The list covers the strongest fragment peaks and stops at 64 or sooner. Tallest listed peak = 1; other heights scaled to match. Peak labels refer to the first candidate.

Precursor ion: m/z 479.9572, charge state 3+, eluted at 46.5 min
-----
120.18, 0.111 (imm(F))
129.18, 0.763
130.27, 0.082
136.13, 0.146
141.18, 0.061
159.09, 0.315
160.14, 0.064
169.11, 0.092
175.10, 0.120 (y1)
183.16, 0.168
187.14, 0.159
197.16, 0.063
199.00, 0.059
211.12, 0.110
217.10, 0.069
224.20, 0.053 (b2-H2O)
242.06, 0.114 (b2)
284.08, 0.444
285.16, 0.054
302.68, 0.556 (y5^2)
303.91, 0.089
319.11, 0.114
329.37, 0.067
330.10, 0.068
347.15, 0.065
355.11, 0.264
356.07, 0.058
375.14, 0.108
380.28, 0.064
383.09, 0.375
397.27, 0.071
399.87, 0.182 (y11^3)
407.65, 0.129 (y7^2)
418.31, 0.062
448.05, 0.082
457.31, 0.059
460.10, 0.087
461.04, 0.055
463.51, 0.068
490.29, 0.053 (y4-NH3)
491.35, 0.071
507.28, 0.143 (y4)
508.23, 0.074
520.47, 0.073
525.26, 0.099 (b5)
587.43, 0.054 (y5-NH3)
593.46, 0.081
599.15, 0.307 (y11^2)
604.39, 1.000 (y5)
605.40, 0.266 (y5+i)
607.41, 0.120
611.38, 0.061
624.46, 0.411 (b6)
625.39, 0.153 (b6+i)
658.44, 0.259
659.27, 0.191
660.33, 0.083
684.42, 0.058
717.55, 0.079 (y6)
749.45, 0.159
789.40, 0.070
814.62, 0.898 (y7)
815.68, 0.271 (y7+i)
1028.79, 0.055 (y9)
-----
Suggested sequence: KLPADVPLPGKFR
Estimated confidence: 99%
Not ruled out: -
Modifications: none
Theoretical neutral mass: 1436.8504 Da
Precursor mass error: -0.4 ppm
Intensity explained: 47%
Species: Methylorubrum extorquens
Neutral mass: 1436.850 Da
Order not shown by the fragments: K1-L2, P3-A4, G10-F12

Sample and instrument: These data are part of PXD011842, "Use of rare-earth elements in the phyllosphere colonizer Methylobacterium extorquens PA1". The analysed material came from Methylorubrum extorquens PA1. Experimental condition: strain: PA1; material: bacterial cells. The protein sample was treated with trypsin for digestion. The instrument was Orbitrap Fusion, and the fragmentation method was HCD. Low-resolution MS/MS; allow 0.5 m/z on fragment masses.